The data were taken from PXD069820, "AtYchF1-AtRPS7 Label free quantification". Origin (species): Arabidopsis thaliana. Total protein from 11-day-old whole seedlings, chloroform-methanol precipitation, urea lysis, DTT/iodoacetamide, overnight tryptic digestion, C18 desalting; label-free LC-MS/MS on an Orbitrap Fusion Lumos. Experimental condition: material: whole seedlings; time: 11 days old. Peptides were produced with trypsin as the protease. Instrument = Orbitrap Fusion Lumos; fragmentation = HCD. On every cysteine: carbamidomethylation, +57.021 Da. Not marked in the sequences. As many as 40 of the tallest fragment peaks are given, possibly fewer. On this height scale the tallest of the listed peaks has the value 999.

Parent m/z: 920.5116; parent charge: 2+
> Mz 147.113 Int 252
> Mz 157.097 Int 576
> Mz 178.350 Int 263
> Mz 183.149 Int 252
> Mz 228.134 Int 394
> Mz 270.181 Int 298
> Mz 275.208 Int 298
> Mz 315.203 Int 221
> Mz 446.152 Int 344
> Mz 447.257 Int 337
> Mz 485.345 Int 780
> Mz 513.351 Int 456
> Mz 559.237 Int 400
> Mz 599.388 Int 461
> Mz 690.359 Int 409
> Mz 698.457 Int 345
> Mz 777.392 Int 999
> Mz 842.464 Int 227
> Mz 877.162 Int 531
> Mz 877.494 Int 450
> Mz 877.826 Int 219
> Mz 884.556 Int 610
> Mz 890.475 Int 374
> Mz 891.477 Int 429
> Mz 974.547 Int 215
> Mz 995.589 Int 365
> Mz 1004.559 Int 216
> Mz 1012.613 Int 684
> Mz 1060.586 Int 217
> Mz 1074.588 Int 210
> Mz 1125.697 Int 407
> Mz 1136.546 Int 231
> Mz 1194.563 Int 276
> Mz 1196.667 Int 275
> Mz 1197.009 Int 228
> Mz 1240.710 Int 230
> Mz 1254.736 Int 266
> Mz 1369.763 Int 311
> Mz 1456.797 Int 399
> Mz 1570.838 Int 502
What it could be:
#1 [Carbamyl]-IINSDEIQSVVNPIKK, fairly high
Mods: carbamylation on the N-terminus
Calculated monoisotopic mass: 1839.0102 Da
Mass error: -0.8 ppm
Share of listed intensity explained: 50%
Bonds covered: 13 of 15
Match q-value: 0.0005
Order not shown by the fragments: S9-V10, P13-I14
Peak assignments:
- 485.345: y4+
- 1012.613: y9+
- 884.556: y8+
- 157.097: b1+
- 1570.838: y14+
- 599.388: y5+
- 1125.697: y10+
- 1456.797: y13+
- 228.134: int. IN
- 995.589: y9-NH3+
- 698.457: y6+
- 446.152: int. NSDE
- 1369.763: y12+
- 275.208: y2+
- 270.181: b2+
- 1254.736: y11+
- 147.113: y1+
- 842.464: y15++